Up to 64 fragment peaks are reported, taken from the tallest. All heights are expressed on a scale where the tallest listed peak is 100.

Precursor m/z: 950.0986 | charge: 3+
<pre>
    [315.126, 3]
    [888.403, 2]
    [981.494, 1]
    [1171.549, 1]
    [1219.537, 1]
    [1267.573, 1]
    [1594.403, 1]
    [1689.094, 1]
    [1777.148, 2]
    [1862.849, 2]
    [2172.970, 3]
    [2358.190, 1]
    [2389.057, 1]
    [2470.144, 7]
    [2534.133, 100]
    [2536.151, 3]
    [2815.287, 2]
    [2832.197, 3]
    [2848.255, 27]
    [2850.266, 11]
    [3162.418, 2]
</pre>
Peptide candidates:
* DAGAPTYM[Oxidation]YEFQYRPSFSSDM[Oxidation]KPK, probability 60%
* something else, probability 40%
Neutral mass: 2847.274 Da
Fragment ions: 315.126 = b_4; 1267.573 = y_20 2+; 1862.849 = y_15; 2172.970 = y_17; 2470.144 = y_20-CH4SO; 2534.133 = y_20; 2848.255 = p

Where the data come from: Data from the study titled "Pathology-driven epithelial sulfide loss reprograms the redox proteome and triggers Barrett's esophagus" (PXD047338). The sample derives from Homo sapiens. Cleaved with trypsin. Source instrument: timsTOF Pro 2.